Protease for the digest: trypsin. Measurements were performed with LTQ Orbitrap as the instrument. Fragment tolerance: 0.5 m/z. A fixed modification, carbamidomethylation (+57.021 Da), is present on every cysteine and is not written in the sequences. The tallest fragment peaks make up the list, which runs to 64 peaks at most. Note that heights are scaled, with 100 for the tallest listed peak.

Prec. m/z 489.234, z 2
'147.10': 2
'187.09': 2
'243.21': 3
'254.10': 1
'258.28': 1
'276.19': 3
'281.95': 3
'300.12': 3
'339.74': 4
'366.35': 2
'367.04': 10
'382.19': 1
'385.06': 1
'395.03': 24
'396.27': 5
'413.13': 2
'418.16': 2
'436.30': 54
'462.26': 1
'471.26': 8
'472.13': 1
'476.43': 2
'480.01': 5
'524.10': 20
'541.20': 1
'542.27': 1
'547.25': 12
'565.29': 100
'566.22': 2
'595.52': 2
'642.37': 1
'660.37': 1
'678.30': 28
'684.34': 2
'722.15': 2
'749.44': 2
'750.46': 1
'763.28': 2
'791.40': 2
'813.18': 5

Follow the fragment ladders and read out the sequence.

Given a precursor m/z of 489.234 and a charge of 2+, the neutral mass equals 976.453 Da.

y ladder as read from the C-terminus, with water plus a proton (19.018) as the base:
y1 147.10: +128.08 = K/Q
y2 276.19: +129.09 = E
y3 436.30: +160.11 = C(+57.02)
y4 565.29: +128.99 = E
y5 678.30: +113.01 = L/I
Difference between MH+ and the last y ion: 299.16 = possibly L/I + W

Partial sequence: <299.16>LECE(K/Q). Leu and Ile weigh the same, so both are written L.

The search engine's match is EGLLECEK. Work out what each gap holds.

299.16 Da is EGL, whose residues add up to 299.148.
Whole peptide: calculated 976.454 Da, measured 976.453.

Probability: 99%
Explained peaks: 147.10 = y1+, 276.19 = y2+, 300.12 = b3+, 339.74 = y5++, 418.16 = y3-H2O+, 436.30 = y3+, 547.25 = y4-H2O+, 565.29 = y4+, 566.22 = y4+ isotope, 678.30 = y5+, 684.34 = b6-H2O+